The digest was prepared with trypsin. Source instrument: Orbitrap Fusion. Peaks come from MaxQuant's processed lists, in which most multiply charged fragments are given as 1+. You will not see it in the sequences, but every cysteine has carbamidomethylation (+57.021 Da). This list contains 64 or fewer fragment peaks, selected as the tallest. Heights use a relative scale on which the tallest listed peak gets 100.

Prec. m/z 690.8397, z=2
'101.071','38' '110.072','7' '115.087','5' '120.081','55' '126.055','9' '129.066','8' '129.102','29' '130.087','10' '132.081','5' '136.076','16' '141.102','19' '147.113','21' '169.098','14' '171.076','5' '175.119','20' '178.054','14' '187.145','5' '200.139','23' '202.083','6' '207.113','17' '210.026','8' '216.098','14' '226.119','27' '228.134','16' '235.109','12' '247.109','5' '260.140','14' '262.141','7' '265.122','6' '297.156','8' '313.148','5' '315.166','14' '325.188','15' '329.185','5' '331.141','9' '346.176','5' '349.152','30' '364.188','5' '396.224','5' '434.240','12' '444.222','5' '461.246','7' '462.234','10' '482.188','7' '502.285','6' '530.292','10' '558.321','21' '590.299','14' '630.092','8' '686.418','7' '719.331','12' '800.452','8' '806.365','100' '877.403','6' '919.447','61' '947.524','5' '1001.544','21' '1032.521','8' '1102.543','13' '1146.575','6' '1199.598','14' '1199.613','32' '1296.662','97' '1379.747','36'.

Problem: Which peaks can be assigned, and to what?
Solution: 120.081 -> imm. F; 175.119 -> y1; 207.113 -> a2; 235.109 -> b2; 297.156 -> int SNL-H2O; 315.166 -> int SNL; 331.141 -> b3-H2O; 349.152 -> b3; 434.240 -> a4; 444.222 -> b4-H2O; 461.246 -> y4; 462.234 -> b4; 719.331 -> y6; 806.365 -> y7; 919.447 -> y8; 1146.575 -> y10

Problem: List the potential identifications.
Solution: {"FSNLLSEENTAR": "99%"}

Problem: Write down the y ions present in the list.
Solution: y1, y4, y6, y7, y8 and y10.

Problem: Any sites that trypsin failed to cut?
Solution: The peptide contains none.